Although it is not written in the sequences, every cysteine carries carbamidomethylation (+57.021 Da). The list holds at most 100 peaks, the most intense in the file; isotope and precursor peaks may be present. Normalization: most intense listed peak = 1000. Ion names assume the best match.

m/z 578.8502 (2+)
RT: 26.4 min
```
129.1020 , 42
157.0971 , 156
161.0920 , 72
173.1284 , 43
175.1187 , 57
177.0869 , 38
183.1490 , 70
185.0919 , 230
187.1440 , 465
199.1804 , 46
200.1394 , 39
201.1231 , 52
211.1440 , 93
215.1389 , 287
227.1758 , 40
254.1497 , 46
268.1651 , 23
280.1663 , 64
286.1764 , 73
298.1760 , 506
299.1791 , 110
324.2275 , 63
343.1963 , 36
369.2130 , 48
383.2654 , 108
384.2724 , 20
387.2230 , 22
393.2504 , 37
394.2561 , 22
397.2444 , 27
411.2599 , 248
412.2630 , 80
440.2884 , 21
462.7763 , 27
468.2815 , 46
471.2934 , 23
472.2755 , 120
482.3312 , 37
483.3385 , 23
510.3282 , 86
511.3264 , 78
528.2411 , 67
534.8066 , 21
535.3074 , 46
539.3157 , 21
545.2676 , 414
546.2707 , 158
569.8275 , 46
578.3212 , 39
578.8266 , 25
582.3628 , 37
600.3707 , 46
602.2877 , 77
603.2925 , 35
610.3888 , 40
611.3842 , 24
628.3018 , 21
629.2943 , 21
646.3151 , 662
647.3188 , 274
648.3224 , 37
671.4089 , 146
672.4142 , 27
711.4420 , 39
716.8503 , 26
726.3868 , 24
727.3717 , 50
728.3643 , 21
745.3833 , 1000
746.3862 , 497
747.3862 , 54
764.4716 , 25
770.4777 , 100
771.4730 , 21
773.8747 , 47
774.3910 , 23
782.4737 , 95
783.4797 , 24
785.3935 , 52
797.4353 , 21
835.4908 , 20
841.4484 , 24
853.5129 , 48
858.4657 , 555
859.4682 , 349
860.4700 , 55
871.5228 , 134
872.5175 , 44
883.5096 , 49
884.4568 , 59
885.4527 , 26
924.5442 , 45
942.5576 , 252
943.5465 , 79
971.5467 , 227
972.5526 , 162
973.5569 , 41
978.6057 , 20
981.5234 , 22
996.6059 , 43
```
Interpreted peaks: 161.0920: y(2), 472.2755: y(5), 600.3707: y(6), 671.4089: y(7), 770.4777: y(8), 871.5228: y(9), 942.5576: y(10), 215.1389: b(2), 286.1764: b(3), 387.2230: b(4), 782.4737: b(8), 996.6059: b(10), 582.3628: y(6)-H2O, 853.5129: y(9)-H2O, 924.5442: y(10)-H2O, 462.7763: y(10)-H2O^2, 268.1651: b(3)-H2O, 369.2130: b(4)-H2O, 468.2815: b(5)-H2O, 539.3157: b(6)-H2O, 764.4716: b(8)-H2O, 978.6057: b(10)-H2O, 187.1440: a(2), 343.1963: int. ATVA, 440.2884: int. KPTI, 672.4142: y(7) 13C, 783.4797: b(8) 13C
Best candidate: TLATVAKPTIAA
P(correct): 99%
Not ruled out: none
Modified residues: none
Formula: C52H93N13O16
Share of listed intensity explained: 22%
Bond coverage: 8 of 11
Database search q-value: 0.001
Observed mass: 1155.686 Da
Specificity: one end was not made by the enzyme
Order not shown by the fragments: T1-L2, T9-I10

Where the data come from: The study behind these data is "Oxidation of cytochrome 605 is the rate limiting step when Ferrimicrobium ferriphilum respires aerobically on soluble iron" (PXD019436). The sample derives from Ferrimicrobium acidiphilum DSM 19497. The sample: strain: DSM 19497; material: cells. Cleaved with trypsin. Instrument = Orbitrap Fusion; fragmentation = HCD.